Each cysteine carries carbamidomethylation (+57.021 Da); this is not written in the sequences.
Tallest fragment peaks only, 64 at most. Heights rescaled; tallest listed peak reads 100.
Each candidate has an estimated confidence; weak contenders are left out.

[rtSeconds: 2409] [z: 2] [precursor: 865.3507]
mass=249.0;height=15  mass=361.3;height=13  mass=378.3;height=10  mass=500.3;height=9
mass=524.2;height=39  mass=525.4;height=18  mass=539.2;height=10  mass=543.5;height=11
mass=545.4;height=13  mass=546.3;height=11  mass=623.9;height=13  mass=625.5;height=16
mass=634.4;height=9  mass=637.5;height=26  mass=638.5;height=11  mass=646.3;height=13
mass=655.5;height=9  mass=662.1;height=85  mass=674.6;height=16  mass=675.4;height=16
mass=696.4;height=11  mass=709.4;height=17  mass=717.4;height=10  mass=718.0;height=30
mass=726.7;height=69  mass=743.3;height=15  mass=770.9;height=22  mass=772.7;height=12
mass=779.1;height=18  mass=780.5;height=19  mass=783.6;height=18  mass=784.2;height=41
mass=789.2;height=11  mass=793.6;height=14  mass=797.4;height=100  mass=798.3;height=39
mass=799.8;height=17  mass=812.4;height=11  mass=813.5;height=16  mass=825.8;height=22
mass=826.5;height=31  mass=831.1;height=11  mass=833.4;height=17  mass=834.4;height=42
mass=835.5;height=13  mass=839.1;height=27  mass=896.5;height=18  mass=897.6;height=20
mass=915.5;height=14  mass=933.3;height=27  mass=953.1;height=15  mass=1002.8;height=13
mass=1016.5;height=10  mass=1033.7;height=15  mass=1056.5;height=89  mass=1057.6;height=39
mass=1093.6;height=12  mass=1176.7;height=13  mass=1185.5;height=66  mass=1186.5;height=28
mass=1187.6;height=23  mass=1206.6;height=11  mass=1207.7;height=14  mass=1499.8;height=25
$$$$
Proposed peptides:
  YDEHECVCIYEGR (prob. 99%)
PTMs: only the fixed ones
Molecular formula: C72H104N20O26S2
Theoretical neutral mass: 1728.6872 Da
Share of listed intensity explained: 55%
Bond coverage: 10 of 12
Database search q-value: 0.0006
Measured neutral mass: 1728.687 Da
Order not shown by the fragments: E11-R13
Peak annotations:
  361.3 y3
  524.2 y4
  637.5 y5
  797.4 y6
  896.5 y7
  1056.5 y8
  1185.5 y9
  662.1 y10(2+)
  726.7 y11(2+)
  784.2 y12(2+)
  545.4 b4
  834.4 b6
  933.3 b7
  1206.6 b9
  780.5 y6-NH3
  915.5 b7-H2O
  646.3 a5
  638.5 y5 iso1
  798.3 y6 iso1
  835.5 b6 iso1
  1057.6 y8 iso1
  1186.5 y9 iso1

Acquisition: The origin of the sample is Gallus gallus. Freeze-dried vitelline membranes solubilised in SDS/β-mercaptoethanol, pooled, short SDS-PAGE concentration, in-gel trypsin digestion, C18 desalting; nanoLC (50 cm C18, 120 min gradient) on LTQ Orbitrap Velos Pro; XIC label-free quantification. Sample conditions: strain: Lohmann Tradition laying hens; material: egg vitelline membrane; time: 28 days storage; treatment: storage at 4 °C. Protein cleavage by trypsin. Instrument of acquisition: LTQ Orbitrap Velos. Expect fragment mass errors of up to 0.5 m/z.